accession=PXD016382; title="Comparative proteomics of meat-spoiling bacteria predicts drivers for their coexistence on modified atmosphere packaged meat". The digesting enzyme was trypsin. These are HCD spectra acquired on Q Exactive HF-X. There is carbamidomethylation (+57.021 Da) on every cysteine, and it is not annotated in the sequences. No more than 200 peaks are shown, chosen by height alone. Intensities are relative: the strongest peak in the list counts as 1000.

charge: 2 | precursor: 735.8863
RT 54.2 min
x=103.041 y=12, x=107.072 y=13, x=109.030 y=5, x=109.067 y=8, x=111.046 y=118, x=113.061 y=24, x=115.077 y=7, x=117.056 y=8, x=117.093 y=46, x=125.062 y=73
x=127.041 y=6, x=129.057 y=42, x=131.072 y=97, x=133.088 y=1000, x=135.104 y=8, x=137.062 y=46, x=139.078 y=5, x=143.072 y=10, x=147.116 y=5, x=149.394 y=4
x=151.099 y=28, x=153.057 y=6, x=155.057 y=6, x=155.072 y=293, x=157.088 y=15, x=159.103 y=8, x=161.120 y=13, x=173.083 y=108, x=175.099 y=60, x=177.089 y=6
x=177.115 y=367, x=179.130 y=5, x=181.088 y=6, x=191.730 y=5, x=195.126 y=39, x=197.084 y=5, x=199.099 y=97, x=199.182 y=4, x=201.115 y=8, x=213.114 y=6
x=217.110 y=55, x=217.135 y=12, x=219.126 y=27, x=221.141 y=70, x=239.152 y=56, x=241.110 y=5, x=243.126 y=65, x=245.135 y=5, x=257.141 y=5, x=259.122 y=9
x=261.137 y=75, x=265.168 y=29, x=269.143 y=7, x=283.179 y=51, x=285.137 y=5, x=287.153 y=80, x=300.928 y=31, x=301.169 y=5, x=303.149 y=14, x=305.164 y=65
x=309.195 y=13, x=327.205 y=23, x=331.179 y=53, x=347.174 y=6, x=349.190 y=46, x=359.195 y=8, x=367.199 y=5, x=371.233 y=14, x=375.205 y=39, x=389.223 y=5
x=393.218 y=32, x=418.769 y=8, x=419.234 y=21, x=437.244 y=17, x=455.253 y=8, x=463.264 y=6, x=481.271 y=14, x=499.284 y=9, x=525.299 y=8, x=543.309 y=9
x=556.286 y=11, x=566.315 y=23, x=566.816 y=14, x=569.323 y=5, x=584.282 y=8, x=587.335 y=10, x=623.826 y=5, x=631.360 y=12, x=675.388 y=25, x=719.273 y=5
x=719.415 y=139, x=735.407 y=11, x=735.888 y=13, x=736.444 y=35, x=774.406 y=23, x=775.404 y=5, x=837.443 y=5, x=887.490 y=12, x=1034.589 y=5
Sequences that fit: {"(-17.03)-QLDPFLSAEKPDK": "90%"}
PTMs: cyclisation to pyroglutamate on the N-terminus
Chemical formula: C67H103N15O22
Calculated mass: 1469.7402 Da
Error: +12.1 ppm
Share of listed intensity explained: 3%
Backbone bonds with an ion: 6 of 12
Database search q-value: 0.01
Protein: Protein DltD (dltD, A0AAW9K235)
Precursor neutral mass: 1469.758 Da
Interpreted peaks:
147.116 y1+
359.195 y3+
566.315 y10++
566.816 y10++ isotope
584.282 b5+
623.826 y11++
774.406 y7+
775.404 y7+ isotope
887.490 y8+